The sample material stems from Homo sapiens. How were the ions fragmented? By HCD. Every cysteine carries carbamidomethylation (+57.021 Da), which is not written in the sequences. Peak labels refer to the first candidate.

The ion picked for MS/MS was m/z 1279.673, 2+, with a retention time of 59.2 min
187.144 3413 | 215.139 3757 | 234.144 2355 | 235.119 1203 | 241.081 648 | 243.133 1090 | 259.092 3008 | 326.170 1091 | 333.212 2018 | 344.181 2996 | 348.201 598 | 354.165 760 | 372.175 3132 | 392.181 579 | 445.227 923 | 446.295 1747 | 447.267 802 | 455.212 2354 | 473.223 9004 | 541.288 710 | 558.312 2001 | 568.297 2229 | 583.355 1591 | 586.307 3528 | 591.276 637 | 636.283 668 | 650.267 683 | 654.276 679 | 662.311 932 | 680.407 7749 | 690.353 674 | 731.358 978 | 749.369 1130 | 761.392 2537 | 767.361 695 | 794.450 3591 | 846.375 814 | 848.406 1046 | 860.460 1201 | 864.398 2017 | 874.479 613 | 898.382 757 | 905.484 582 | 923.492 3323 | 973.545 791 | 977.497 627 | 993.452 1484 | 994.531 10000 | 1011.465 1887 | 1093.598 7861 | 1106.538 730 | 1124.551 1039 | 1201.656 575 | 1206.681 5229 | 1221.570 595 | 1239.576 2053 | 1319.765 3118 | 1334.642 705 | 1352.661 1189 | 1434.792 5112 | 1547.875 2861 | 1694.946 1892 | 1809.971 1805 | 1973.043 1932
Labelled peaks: 234.144 = y2 +SK, 333.212 = y3 +V, 446.295 = y4 +L, 583.355 = y5 +H, 680.407 = y6 +P, 794.450 = y7 +N, 923.492 = y8 +E, 994.531 = y9 +A, 1093.598 = y10 +V, 1206.681 = y11 +L, 1319.765 = y12 +L, 1434.792 = y13 +D, 1547.875 = y14 +L, 1694.946 = y15 +F, 1809.971 = y16 +D, 905.484 = y16++, 1973.043 = y17 +Y, 215.139 = b2 +TL, 344.181 = b3 +E, 473.223 = b4 +E, 586.307 = b5 +I, 749.369 = b6 +Y, 864.398 = b7 +D, 1011.465 = b8 +F, 1124.551 = b9 +L, 1239.576 = b10 +D, 1352.661 = b11 +L, 977.497 = y9-NH3, 326.170 = b3-H2O, 455.212 = b4-H2O, 568.297 = b5-H2O, 731.358 = b6-H2O, 993.452 = b8-H2O, 1106.538 = b9-H2O, 1221.570 = b10-H2O, 1334.642 = b11-H2O, 187.144 = a2, 445.227 = a4, 558.312 = a5, 235.119 = int. PH, 241.081 = int. EE-H2O, 243.133 = int. LE, 259.092 = int. EE, 348.201 = int. PHL, 354.165 = int. LEE-H2O, 372.175 = int. LEE, 392.181 = int. IYD
Likeliest peptide: TLEEIYDFLDLLVAENPHLVSK
Certainty: 0.99
Modified residues: none
Elemental formula: C118H184N26O37
Calculated monoisotopic mass: 2557.3316 Da
Intensity explained: 89%
Measured neutral mass: 2557.331 Da
Residues the ladder does not order: T1-L2, S21-K22